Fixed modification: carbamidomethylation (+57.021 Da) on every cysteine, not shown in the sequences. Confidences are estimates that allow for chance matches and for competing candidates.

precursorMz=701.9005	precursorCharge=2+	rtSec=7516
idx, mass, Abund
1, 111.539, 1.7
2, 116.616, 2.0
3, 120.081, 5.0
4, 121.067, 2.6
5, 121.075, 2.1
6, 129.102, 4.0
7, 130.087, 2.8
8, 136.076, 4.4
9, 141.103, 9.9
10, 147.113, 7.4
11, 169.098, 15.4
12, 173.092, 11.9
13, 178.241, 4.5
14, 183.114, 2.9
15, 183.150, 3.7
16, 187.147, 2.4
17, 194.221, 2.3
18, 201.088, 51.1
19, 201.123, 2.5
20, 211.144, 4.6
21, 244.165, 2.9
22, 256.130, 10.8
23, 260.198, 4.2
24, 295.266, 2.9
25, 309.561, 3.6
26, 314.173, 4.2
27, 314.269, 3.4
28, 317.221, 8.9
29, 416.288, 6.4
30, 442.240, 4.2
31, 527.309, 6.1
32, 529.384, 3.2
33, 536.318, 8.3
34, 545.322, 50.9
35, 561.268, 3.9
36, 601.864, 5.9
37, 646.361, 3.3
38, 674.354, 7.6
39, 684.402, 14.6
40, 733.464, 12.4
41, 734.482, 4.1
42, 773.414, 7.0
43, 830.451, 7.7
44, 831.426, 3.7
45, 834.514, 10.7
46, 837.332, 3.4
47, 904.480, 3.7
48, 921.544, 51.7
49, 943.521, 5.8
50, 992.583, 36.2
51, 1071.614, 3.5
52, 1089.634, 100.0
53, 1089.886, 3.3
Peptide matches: {"AEIPASTGFLVGIK": 0.99}
Elemental formula: C65H107N15O19 | Intensity explained: 78% | Neutral mass: 1401.786 Da | Order taken from the database: A1-E2, G8-L10
Annotation: 120.081: imm F, 129.102: y1-H2O, 130.087: y1-NH3, 141.103: int PA-CO, 147.113: y1, 169.098: int PA, 173.092: a2, 183.150: int IP-CO, 201.088: b2, 211.144: int IP, 256.130: int PAS, 260.198: y2, 314.173: b3, 317.221: y3, 416.288: y4, 536.318: y11-H2O²⁺, 545.322: y11²⁺, 561.268: int PASTGF, 601.864: y12²⁺, 733.464: y7, 834.514: y8, 921.544: y9, 992.583: y10, 1089.634: y11

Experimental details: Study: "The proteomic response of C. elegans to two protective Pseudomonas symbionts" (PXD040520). Sample origin: Caenorhabditis elegans. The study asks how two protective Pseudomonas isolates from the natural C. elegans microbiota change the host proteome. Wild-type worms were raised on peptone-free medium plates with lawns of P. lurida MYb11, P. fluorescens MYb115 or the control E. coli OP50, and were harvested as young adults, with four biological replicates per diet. The sample: material: whole body; genotype: wild type; treatment: Pseudomonas lurida MYb11; time: 12 h post L4 (young adult); medium: peptone-free medium plates. For digestion, trypsin was used. The peptide ions were fragmented by HCD; the mass spectrometer was Orbitrap Fusion Lumos.